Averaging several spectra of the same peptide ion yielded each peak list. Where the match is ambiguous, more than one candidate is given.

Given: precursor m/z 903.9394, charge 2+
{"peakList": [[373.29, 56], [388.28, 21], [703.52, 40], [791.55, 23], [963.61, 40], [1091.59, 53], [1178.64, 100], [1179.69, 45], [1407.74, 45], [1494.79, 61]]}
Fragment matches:
m/z 373.29: y3 +LLK
m/z 703.52: y7
m/z 1091.59: y11
m/z 1178.64: y12 +S
m/z 1407.74: y14 +ND
m/z 1494.79: y15 +S
m/z 1179.69: y12 13C
Peptide: AGLASNDSEGDSGSSVLLK
Match confidence: 0.90
Modified residues: none
Explained intensity: 83%
Order taken from the database: A1-A4, N6-D7, E9-S12, G13-V16, L17-K19

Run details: organism=Zea mays. Fragmentation used: HCD. The fragment scans are low resolution (about ±0.5 m/z).